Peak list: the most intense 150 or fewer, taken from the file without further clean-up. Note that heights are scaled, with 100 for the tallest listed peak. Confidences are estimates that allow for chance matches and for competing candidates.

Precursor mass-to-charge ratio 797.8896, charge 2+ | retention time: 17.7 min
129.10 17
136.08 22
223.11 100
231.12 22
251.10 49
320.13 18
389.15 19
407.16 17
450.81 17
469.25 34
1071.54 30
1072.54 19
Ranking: {"SYSSVSC[Carbamidomethyl]QVKHQGK": "60%"}
Labelled peaks: 129.10 -> y1-H2O; 136.08 -> imm(Y); 223.11 -> a2; 251.10 -> b2; 320.13 -> b3-H2O; 407.16 -> b4-H2O; 469.25 -> y4; 1071.54 -> y9; 1072.54 -> y9+i

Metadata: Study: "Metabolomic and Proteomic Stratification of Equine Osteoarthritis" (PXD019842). Sample from Equus caballus. Enzyme: trypsin. Measurements were performed with Q Exactive as the instrument.